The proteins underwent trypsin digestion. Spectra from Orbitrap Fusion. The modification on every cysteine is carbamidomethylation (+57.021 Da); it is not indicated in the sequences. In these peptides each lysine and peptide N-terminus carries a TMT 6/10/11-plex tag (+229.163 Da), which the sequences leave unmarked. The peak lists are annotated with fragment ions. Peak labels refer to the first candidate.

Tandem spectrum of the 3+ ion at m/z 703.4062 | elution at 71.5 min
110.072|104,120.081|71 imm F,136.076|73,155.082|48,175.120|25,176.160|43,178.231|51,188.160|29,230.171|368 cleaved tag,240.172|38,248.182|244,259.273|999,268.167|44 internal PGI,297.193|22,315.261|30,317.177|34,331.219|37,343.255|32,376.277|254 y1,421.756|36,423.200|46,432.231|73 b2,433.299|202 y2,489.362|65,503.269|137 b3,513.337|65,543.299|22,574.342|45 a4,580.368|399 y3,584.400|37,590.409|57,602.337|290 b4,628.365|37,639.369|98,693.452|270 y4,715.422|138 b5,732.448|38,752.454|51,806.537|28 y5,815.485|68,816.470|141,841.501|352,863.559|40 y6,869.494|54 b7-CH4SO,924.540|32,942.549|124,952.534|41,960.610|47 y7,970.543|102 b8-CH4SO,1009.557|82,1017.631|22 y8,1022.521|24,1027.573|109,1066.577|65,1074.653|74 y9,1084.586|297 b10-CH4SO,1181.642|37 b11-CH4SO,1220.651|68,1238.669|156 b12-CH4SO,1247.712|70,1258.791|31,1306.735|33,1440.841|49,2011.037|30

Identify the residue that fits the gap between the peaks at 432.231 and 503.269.
The peaks are 71.038 apart, matching alanine (A) with residue mass 71.037.

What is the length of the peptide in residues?
The peptide has 17 residues.

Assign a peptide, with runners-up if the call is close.
SDAVIM(+15.99)ATGGPGIIFGK
ID confidence: good, 90%
Close rivals: n/a

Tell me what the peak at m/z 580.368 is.
m/z 580.368 is labelled y3, which refers to the last 3 residues (FGK), charge 1+.

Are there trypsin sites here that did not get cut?
The peptide contains none.

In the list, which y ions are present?
y1, y2, y3, y4, y5, y6, y7, y8 and y9.